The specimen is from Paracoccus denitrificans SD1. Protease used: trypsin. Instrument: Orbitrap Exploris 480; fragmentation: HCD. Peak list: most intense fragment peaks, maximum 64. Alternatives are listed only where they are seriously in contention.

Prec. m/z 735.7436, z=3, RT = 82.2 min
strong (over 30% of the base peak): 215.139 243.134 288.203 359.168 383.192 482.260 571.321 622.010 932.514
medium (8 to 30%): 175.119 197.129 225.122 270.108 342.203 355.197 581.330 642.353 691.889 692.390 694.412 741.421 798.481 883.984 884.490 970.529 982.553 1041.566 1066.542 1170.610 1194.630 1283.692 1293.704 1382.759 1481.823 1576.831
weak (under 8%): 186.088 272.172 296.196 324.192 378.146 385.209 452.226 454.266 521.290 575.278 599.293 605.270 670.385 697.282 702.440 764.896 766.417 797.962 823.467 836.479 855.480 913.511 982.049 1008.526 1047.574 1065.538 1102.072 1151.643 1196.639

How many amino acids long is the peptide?
Residues: 21.

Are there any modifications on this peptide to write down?
Negative.

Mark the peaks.
175.12 is y1, 288.20 is y2, 571.32 is y5, 670.39 is y6, 798.48 is y7, 913.51 is y8, 970.53 is y9, 1041.57 is y10, 521.29 is y10^2, 1170.61 is y11, 1283.69 is y12, 642.35 is y12^2, 1382.76 is y13, 691.89 is y13^2, 1481.82 is y14, 741.42 is y14^2, 797.96 is y15^2, 855.48 is y16^2, 883.98 is y17^2, 932.51 is y18^2, 622.01 is y18^3, 982.05 is y19^2, 243.13 is b2, 342.20 is b3, 823.47 is b8, 225.12 is b2-H2O, 324.19 is b3-H2O, 215.14 is a2, 197.13 is internal-VP, 270.11 is internal-PGD, 383.19 is internal-PGDI, 385.21 is internal-GDIV, 482.26 is internal-PGDIV, 581.33 is internal-PGDIVV, 692.39 is y13^2 isotope, 884.49 is y17^2 isotope, 982.55 is y19^2 isotope

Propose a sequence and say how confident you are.
EIVPGDIVVIEAGDKVPADLR
Confidence: 0.99